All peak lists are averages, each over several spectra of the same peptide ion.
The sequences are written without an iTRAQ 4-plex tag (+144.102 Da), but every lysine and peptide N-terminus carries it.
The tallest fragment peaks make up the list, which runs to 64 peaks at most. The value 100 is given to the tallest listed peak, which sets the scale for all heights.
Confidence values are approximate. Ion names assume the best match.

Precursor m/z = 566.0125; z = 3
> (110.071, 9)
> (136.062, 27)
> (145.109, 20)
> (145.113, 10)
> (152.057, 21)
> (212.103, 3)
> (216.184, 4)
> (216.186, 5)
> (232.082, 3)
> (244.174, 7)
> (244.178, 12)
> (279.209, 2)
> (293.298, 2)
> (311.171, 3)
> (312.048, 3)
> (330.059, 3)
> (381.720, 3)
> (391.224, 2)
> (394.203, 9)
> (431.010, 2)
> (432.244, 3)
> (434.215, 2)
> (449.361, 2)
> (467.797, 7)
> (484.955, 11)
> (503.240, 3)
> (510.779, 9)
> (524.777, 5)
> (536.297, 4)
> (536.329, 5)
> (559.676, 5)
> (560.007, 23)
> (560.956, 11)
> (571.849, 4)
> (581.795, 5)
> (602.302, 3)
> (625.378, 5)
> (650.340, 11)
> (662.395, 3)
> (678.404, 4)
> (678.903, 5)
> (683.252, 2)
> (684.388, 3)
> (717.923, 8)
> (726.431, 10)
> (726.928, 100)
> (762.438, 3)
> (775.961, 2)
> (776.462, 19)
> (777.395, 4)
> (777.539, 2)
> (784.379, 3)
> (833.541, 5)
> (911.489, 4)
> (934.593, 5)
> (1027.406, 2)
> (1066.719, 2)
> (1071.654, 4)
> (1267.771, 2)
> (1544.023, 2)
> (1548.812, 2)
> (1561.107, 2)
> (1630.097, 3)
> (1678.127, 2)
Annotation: 110.07 (H immonium), 145.11 (cleaved tag), 212.10 (int(PN)), 216.18 (a1), 244.18 (b1), 311.17 (int(PNV)), 381.72 (b6(2+)), 432.24 (b7(2+)), 467.80 (y6(2+)), 484.96 (y11(3+)), 536.33 (y7(2+)), 560.01 (precursor-18(3+)), 571.85 (y8(2+)), 625.38 (b5), 678.40 (y10(2+)), 678.90 (y10(2+) 13C), 717.92 (y11-18(2+)), 726.93 (y11(2+)), 762.44 (b6), 833.54 (y5), 934.59 (y6), 1071.65 (y7)
Call: VPNVAHTGVNKK
Assignment confidence: 99%
Elemental formula: C67[13C]9H130N21[15N]3O19
Calculated monoisotopic mass: 1695.0157 Da
Matched intensity: 52%
Backbone bonds with an ion: 6 of 11

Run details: Sampled organism(s): Plasmodium falciparum. The data were collected using HCD fragmentation.